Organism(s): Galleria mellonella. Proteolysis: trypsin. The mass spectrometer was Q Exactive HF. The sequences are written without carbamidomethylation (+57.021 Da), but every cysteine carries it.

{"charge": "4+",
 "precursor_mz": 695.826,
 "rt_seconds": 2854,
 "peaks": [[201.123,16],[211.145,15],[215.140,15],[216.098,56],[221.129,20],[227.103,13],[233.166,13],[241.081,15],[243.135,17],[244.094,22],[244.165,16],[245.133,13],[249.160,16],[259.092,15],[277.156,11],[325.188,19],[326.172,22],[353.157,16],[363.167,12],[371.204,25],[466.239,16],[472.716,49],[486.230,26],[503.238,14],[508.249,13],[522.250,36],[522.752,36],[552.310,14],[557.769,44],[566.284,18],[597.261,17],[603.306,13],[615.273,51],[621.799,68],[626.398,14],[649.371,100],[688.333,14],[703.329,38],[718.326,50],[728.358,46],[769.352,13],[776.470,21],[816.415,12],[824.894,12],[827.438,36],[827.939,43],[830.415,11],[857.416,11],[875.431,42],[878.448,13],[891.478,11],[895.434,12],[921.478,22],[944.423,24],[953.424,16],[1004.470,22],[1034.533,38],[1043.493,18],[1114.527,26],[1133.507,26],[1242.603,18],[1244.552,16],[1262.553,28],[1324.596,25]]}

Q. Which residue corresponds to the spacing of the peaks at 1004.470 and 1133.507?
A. Gap 129.037: glutamate (E), residue mass 129.043.

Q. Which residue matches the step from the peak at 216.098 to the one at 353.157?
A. The two peaks differ by 137.059; this matches histidine (H), residue mass 137.059.

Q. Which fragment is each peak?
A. 215.140 int. LE-CO, 216.098 b2, 227.103 int. PE, 241.081 int. EE-H2O, 243.135 int. LE, 249.160 int. YL-CO, 259.092 int. EE, 277.156 int. YL, 326.172 int. PEV, 353.157 b3, 363.167 int. AQY, 371.204 y3, 466.239 b4, 472.716 b8 2+, 486.230 y4, 503.238 int. HLHD, 522.250 b9 2+, 522.752 b9 2+ isotope, 557.769 b10 2+, 597.261 y5-H2O, 603.306 b5, 615.273 y5, 621.799 b11 2+, 688.333 int. PEVAQY, 703.329 b12 2+, 718.326 b6, 728.358 y6, 857.416 y7-H2O, 875.431 y7, 944.423 b8, 953.424 b16 2+, 1004.470 y8, 1043.493 b9, 1114.527 b10, 1133.507 y9, 1244.552 y10-H2O, 1262.553 y10

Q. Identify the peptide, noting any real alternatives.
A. SQHLHDPEVAQYLEEEFIEDHSK, 0.99

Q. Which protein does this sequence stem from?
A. Ferritin (LOC113510017, A0A6J3C1B1), residues 176 to 198 (other genes whose proteins hold it: 1).

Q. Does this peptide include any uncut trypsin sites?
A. The peptide contains none.

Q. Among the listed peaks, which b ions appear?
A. b2, b3, b4, b5, b6, b8, b9, b10, b11, b12 and b16.

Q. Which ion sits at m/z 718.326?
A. mz=718.326; ion=b6; description=the first 6 residues (SQHLHD), charge 1+